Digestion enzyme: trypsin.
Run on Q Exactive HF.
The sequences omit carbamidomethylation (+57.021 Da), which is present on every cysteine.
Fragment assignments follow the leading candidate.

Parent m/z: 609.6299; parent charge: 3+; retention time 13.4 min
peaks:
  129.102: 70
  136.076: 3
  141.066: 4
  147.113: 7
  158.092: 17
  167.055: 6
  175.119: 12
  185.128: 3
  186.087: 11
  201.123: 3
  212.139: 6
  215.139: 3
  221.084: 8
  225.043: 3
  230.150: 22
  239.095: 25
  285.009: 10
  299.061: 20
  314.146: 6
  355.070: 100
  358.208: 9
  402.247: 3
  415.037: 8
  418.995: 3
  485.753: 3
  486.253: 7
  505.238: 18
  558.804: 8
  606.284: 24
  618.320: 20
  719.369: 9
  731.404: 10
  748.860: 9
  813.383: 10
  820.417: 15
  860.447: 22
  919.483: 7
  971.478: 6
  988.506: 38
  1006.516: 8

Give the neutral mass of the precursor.
1825.868 Da, from (m/z − 1.00728) × 3.

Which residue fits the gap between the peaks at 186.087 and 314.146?
Between the peaks lies a gap of 128.059, matching glutamine (Q), for which the residue mass is 128.059.

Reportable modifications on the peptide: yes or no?
None to report.

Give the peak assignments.
158.092 (a2), 175.119 (y1), 186.087 (b2), 314.146 (b3), 505.238 (y5), 606.284 (y6), 719.369 (y7), 748.860 (y14-17^2+), 820.417 (y8), 919.483 (y9), 988.506 (y10-18), 1006.516 (y10)

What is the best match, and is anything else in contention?
NAQQQNHSVTLTGGTDR
Assignment confidence: very strong
Runners-up: -

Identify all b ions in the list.
b2 and b3.

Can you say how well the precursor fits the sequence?
A theoretical m/z of 609.6295 puts the error at +0.6 ppm.

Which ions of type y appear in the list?
y1, y5, y6, y7, y8, y9 and y10.